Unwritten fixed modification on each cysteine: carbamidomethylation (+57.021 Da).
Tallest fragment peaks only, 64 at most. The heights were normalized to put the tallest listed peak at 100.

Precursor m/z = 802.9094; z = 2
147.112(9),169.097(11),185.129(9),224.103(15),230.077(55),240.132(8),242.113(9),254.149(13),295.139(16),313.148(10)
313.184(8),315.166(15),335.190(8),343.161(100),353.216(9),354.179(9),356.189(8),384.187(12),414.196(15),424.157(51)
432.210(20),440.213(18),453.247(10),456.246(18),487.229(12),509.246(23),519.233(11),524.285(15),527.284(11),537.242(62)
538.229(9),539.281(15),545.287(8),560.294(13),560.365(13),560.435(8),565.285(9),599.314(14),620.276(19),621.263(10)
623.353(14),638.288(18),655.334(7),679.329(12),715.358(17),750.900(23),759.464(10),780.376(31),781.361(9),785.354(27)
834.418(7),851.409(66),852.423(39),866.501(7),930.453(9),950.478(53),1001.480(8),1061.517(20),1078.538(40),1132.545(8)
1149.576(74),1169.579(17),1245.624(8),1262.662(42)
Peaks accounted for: 147.11 (y(1)); 335.19 (y(3)); 565.29 (y(5)); 679.33 (y(6)); 780.38 (y(7)); 851.41 (y(8)); 950.48 (y(9)); 1078.54 (y(10)); 1149.58 (y(11)); 1262.66 (y(12)); 230.08 (b(2)); 343.16 (b(3)); 456.25 (b(4)); 527.28 (b(5)); 655.33 (b(6)); 1061.52 (y(10)-NH3); 1132.55 (y(11)-NH3); 1245.62 (y(12)-NH3); 315.17 (a(3)); 185.13 (internal LA)
Possible peptides:
#1 NDILAQVATNTETSK (0.99)
Elemental formula: C66H113N19O27
Cleavages seen: 11 of 14
Protein: AP-1 complex subunit gamma-1 (AP1G1, O43747)
Residues: 268-282
Residues whose order the peaks leave open: N1-D2, T11-E12, T13-S14

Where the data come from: The sample is from Homo sapiens. The fragmentation method was HCD.